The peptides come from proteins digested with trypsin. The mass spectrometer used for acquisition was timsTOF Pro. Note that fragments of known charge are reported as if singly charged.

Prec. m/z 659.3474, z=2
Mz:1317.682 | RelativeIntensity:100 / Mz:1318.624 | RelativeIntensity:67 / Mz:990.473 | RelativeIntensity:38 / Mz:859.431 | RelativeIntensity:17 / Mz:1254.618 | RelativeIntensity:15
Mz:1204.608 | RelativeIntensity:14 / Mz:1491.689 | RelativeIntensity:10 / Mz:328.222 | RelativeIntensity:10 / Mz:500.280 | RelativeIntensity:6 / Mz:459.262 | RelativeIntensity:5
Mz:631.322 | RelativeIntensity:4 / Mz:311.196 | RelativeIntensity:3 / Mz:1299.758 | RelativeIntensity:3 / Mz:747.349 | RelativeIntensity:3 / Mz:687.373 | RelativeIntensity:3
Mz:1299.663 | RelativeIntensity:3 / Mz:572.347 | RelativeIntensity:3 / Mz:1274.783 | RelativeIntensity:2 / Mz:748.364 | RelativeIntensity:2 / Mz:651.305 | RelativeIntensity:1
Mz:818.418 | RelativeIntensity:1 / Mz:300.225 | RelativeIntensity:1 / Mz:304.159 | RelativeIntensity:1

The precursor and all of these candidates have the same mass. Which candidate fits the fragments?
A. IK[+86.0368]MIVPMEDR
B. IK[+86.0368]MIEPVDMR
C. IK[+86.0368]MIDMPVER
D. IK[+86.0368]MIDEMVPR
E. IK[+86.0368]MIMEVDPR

C
Matched fragment ions of the b and y series: 6 for A, 6 for B, 11 for C, 8 for D and 6 for E.

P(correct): 90%
Fragment annotation: a2 300.225 | y2 304.159 | b2-NH3 311.196 | b2 328.222 | b3 459.262 | y4 500.280 | b4 572.347 | y5 631.322 | b5 687.373 | b6 818.418 | y7 859.431 | y8 990.473 | y9 1204.608 | precursor 1317.682